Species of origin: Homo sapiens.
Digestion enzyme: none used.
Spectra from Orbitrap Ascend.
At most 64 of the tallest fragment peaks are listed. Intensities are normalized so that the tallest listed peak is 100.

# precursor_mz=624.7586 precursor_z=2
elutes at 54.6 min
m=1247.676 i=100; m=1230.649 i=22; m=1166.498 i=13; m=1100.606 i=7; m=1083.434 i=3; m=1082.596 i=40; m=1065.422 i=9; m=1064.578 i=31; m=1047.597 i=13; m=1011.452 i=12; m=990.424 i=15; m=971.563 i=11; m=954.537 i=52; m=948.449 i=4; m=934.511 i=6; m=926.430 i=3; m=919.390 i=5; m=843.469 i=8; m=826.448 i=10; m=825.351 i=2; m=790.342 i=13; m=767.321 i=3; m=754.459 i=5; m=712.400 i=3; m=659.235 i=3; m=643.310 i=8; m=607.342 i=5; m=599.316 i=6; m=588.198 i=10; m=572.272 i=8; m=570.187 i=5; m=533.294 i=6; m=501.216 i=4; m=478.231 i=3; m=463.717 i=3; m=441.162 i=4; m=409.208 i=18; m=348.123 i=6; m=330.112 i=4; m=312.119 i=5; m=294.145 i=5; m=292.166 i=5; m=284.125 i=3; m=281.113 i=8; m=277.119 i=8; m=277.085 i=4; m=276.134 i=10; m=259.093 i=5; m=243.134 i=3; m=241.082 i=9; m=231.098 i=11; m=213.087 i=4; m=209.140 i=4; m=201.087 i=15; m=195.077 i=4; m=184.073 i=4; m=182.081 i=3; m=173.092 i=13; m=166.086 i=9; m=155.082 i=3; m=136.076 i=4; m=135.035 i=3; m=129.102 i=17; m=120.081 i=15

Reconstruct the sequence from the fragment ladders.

For the precursor at m/z 624.7586 in charge state 2+, the neutral mass is 1247.503 Da.

y ladder (C-terminus first), start = water + proton (19.018):
y1 166.086: +147.068 = F
y2 281.113: +115.027 = D
y3 409.208: +128.095 = K
y4 572.272: +163.064 = Y
y5 643.310: +71.038 = A
y6 790.342: +147.032 = M(+15.99)
y7 919.390: +129.048 = E
y8 990.424: +71.034 = A
The whole peptide (MH+) lies 258.09 above the last y ion, matching a gap consistent with E + E

b series, N-terminal end first, starting from the mass of a proton (1.007):
b2 259.093: +258.086 = a gap consistent with E + E
b(n) 1083.434: +824.341 = an unassigned stretch
From the last b ion to the whole peptide (MH+ - H2O): 147.07 = F

Sequence with mass gaps: [258.086 Da]AEM[+15.9949]AYKDF.

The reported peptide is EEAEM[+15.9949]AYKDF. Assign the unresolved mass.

EE accounts for the 258.086 gap (calc. 258.085).
The peptide's calculated mass is 1247.502 Da.

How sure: high
Fragment assignments: 166.086 = y(1) | 281.113 = y(2) | 409.208 = y(3) | 572.272 = y(4) | 643.310 = y(5) | 790.342 = y(6) | 919.390 = y(7) | 990.424 = y(8) | 259.093 = b(2) | 1083.434 = b(9) | 926.430 = y(8)-CH4SO | 241.082 = b(2)-H2O | 312.119 = b(3)-H2O | 441.162 = b(4)-H2O | 588.198 = b(5)-H2O | 659.235 = b(6)-H2O | 1065.422 = b(9)-H2O | 231.098 = a(2) | 330.112 = internal-AEM[+15.9949]-H2O | 348.123 = internal-AEM[+15.9949] | 478.231 = internal-AYKD | 120.081 = imm F | 136.076 = imm Y
Likely also present: AELERLNKQF (2+), giving 201.087 = b(2) | 294.145 = y(2) | 599.316 = b(5) | 712.400 = b(6) | 826.448 = b(7) | 934.511 = y(7) | 954.537 = b(8) | 1047.597 = y(8) | 1082.596 = b(9)